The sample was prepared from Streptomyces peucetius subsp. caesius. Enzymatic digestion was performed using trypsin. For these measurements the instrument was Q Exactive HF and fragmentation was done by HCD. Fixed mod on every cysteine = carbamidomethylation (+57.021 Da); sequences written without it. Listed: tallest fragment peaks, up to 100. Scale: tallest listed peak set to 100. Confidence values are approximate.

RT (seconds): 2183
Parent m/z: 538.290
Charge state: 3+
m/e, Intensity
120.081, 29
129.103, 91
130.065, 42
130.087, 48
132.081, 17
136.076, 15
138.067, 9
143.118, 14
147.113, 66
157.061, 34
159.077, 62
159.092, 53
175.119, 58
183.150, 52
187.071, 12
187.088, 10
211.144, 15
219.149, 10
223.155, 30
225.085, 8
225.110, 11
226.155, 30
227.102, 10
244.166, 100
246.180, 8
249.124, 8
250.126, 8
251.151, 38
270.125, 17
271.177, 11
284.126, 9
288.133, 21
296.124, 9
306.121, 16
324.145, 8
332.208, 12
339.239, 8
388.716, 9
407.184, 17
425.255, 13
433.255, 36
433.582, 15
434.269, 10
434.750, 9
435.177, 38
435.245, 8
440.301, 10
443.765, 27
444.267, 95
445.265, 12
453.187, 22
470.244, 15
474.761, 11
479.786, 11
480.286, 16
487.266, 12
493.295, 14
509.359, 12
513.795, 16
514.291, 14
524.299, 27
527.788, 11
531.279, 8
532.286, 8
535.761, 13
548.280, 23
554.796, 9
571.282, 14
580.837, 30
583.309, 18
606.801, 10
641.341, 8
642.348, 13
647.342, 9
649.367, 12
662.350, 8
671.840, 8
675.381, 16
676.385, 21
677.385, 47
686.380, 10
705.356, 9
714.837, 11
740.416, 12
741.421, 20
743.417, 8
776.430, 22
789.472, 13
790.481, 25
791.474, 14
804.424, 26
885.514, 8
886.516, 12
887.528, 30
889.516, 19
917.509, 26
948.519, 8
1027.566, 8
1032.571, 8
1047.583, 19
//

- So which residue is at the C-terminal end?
  Lysine [K].

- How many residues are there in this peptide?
  Residues: 13.

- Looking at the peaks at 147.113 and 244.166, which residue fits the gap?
  The gap amounts to 97.053; the matching residue is proline (P) at residue mass 97.053.

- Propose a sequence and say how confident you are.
  EWHLVARPHGWPK (0.99)

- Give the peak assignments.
  244.166 is y2; 129.103 is y1-H2O; 147.113 is y1; 159.092 is immonium W; 130.087 is y1-NH3; 435.177 is b3-H2O; 226.155 is y2-H2O; 580.837 is y10²⁺; 524.299 is y9²⁺; 453.187 is b3; 288.133 is a2; 1047.583 is y9; 583.309 is b10-H2O²⁺; 470.244 is y4-NH3; 649.367 is y11²⁺; 487.266 is y4; 474.761 is y8²⁺; 440.301 is internal LVAR; 227.102 is b3²⁺; 554.796 is b9-H2O²⁺; 532.286 is parent-H2O³⁺; 948.519 is y8

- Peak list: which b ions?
  b3.

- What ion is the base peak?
  At m/z 244.166 the ion is y2, which denotes the last 2 residues (PK), charge 1+.